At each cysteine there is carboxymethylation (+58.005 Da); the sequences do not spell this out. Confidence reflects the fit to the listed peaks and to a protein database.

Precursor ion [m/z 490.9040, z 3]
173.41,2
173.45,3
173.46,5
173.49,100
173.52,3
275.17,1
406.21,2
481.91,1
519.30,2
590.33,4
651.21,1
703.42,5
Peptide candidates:
1. ESGCSFVLALMQK [0.90]
PTMs: only the fixed ones | Elemental formula: C63H103N15O21S2 | Error: +0.5 ppm | Intensity explained: 11% | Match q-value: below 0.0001 | Measured neutral mass: 1469.690 Da | Order taken from the database: E1-V7, Q12-K13
Peak annotations:
703.42,y6
590.33,y5
406.21,y3
519.30,y4
275.17,y2
651.21,b6-H2O

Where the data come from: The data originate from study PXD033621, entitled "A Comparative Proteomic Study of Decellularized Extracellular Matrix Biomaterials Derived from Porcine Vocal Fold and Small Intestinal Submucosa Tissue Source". Derived from Sus scrofa. Sample details: material: vocal fold; treatment: native (not decellularized). The peptides result from digestion with trypsin. Which instrument? Orbitrap Fusion.